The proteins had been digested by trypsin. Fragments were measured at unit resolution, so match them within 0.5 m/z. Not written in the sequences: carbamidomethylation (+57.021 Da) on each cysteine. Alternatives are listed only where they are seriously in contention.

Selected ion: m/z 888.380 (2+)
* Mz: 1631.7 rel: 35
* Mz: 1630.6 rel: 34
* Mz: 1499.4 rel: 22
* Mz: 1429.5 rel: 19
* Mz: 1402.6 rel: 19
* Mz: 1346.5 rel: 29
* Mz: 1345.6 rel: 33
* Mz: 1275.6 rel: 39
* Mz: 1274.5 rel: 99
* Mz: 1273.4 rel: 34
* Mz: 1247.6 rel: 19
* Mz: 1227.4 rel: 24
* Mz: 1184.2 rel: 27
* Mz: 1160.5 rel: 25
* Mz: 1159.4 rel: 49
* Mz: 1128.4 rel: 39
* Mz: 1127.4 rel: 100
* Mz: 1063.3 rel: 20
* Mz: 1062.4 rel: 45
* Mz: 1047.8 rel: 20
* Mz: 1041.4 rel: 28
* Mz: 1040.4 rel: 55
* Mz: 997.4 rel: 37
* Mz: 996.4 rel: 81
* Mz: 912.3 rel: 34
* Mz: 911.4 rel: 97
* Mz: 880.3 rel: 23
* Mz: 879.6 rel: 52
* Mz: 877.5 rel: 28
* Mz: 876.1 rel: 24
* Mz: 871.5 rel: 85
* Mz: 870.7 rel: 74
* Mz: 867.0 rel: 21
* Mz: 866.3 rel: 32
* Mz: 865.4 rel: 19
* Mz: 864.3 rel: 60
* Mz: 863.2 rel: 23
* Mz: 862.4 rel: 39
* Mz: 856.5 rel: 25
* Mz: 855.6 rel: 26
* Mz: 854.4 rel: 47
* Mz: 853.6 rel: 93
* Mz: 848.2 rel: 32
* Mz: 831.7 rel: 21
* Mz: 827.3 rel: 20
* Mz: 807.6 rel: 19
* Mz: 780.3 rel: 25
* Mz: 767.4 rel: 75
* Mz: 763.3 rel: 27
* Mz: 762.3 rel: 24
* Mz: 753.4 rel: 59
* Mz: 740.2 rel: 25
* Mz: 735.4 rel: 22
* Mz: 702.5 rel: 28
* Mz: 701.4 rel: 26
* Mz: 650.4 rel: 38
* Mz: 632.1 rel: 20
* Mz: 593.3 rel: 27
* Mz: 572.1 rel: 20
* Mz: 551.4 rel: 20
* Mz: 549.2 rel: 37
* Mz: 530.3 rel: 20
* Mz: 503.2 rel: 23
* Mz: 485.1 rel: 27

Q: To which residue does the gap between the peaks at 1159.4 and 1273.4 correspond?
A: Gap: 114.0 | Match: asparagine (N) | Residue mass: 114.0

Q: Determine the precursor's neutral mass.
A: The calculation (m/z − 1.00728) × 2 returns 1774.745 Da.

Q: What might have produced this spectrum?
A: EIMENYDQGFECLK
Estimated probability: 0.99

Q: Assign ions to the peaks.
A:
| m/z | ion |
|---|---|
| 996.4 | y8 |
| 767.4 | y12(2+) |
| 753.4 | y6 |
| 879.6 | prec-H2O(2+) |
| 1159.4 | y9 |
| 1062.4 | b9-H2O |
| 997.4 | y8+i |
| 549.2 | y4 |
| 1273.4 | y10 |
| 763.3 | b6-NH3 |
| 485.1 | b4-H2O |
| 780.3 | b6 |
| 1160.5 | y9+i |
| 1227.4 | b10 |
| 762.3 | b6-H2O |
| 503.2 | b4 |
| 1499.4 | b12-NH3 |
| 1402.6 | y11 |

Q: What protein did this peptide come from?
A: Uncharacterized protein (A0A8W8JTX1), residues 289 to 302; it is shared, with other genes numbering 1.

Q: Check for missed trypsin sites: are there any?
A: It has none.

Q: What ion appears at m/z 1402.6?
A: Ion y11 is the peak at m/z 1402.6: the last 11 residues (ENYDQGFECLK), charge 1+.